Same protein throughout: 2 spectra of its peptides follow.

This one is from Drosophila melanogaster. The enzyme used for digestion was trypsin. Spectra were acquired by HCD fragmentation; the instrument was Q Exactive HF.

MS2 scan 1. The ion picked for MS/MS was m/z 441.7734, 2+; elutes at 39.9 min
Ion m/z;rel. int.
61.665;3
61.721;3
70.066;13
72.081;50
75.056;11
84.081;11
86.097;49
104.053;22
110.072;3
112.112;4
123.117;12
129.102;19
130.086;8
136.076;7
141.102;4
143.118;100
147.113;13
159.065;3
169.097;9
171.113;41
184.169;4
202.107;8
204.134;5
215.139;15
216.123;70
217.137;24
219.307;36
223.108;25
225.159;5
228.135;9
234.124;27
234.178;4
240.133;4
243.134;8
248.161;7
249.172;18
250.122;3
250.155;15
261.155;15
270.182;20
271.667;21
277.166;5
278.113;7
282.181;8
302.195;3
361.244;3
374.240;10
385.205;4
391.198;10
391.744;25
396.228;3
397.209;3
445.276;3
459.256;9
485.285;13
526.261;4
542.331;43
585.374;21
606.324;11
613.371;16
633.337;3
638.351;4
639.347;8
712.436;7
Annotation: 147.113 y1 +K, 261.155 y2 +N, 374.240 y3 +L, 445.276 y4 +A, 542.331 y5 +P, 271.667 y5++, 613.371 y6 +A, 712.436 y7 +V, 171.113 b2 +GI, 270.182 b3 +V, 129.102 y1-H2O, 130.086 y1-NH3, 143.118 a2, 141.102 int(AP-CO), 169.097 int(AP), 228.135 int(LN), 240.133 int(APA), 282.181 int(PAL), 70.066 imm P, 72.081 imm V, 84.081 imm K-NH3, 86.097 imm L/I
Likeliest peptide: GIVAPALNK
Est. probability: 99%

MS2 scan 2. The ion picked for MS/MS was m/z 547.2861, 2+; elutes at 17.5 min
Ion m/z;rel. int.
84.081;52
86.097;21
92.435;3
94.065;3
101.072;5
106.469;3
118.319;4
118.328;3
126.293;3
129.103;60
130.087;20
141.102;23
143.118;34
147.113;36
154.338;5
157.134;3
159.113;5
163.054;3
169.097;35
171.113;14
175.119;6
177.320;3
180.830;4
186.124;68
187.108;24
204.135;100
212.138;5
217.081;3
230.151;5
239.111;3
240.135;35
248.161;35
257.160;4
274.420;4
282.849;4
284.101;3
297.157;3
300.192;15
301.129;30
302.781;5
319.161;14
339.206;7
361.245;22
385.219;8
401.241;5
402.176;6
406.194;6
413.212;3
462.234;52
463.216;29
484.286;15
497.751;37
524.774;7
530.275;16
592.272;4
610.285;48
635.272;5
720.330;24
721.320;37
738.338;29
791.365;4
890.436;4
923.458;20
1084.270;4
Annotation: 147.113 y1 +K, 204.135 y2 +G, 319.161 y3 +D, 406.194 y4 +S, 463.216 y5 +G, 610.285 y6 +F, 738.338 y7 +Q, 923.458 y8 +K[+57.0215], 462.234 y8++, 497.751 y9++ +A, 171.113 b2 +VA, 484.286 b4 +K[+57.0215]Q, 890.436 b8, 129.103 y1-H2O, 130.087 y1-NH3, 186.124 y2-H2O, 187.108 y2-NH3, 592.272 y6-H2O, 720.330 y7-H2O, 721.320 y7-NH3, 339.206 b3-NH3, 143.118 a2, 257.160 int(AK[+57.0215]), 385.219 int(AK[+57.0215]Q), 84.081 imm K-NH3, 101.072 imm Q
Likeliest peptide: VAK[+57.0215]QFGSDGK
Est. probability: 90%

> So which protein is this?
ATP synthase-coupling factor 6, mitochondrial (ATPsynCF6, Q24407).

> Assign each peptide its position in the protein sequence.
GIVAPALNK (22-30), VAKQFGSDGK (73-82).

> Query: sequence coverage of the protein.
Coverage by residue: 19 of 106 (18%).